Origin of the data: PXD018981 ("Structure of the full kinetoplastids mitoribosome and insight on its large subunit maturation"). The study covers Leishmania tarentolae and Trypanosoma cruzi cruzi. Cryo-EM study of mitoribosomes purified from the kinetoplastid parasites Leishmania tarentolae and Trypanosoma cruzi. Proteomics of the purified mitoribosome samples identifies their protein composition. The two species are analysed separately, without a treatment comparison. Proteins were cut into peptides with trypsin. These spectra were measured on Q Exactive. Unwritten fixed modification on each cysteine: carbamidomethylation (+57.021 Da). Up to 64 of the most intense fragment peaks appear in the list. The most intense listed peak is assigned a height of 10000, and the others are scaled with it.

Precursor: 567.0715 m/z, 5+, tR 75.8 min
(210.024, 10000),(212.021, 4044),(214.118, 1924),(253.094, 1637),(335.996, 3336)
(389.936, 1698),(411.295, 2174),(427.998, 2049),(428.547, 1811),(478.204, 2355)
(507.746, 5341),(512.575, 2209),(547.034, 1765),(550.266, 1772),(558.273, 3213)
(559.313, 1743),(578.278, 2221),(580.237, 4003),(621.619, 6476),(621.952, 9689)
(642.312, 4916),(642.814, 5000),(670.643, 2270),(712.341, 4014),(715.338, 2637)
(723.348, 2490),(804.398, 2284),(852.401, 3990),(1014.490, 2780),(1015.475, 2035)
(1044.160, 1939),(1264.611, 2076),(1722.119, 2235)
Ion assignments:
y4: 578.278
y5: 715.338
y8: 1014.490
y8^2: 507.746
y9^2: 558.273
y11^2: 642.312
y11^3: 428.547
y13^3: 512.575
y16^3: 621.619
y17^3: 670.643
b2: 214.118
b7: 723.348
b8-H2O: 804.398
PTEHD internal: 580.237
y16^3 isotope: 621.952
y11^2 isotope: 642.814
What it could be:
1. NVIHDGSVFPTEHDPATPTTHEHHR: fairly high
Mods: none | Chemical formula: C122H179N39O40 | Monoisotopic mass: 2830.3172 Da